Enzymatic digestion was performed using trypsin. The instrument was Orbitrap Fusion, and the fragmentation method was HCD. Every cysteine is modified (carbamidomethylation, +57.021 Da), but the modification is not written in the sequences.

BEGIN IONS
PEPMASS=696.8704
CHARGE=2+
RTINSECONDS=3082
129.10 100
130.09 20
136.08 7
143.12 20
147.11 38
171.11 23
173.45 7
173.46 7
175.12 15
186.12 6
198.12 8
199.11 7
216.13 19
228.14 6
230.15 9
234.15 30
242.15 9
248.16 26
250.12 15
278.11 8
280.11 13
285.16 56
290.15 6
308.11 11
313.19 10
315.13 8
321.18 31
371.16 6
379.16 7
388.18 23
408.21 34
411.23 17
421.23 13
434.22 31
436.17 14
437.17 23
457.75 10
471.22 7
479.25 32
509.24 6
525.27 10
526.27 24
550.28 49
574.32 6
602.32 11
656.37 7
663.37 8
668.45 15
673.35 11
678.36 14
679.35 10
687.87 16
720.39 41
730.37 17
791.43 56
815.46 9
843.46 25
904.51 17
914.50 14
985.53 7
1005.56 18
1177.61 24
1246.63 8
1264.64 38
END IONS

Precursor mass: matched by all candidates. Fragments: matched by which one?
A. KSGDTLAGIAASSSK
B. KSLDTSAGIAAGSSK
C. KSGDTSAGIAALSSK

A
Looking at matched b and y ions, we get 23 for A, 7 for B and 10 for C.

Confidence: 99%
Fragment ions:
147.11  y1
234.15  y2
321.18  y3
408.21  y4
479.25  y5
550.28  y6
663.37  y7
720.39  y8
791.43  y9
904.51  y10
1005.56  y11
1177.61  y13
1264.64  y14
216.13  b2
388.18  b4
602.32  b6
673.35  b7
730.37  b8
843.46  b9
914.50  b10
457.75  b10^2
985.53  b11
1246.63  b14
129.10  y1-H2O
130.09  y1-NH3
198.12  b2-H2O
199.11  b2-NH3
371.16  b4-NH3
471.22  b5-H2O
574.32  a6
815.46  a9
687.87  parent-H2O^2
143.12  GI-CO internal
171.11  GI internal
242.15  LAG internal
313.19  AGIA internal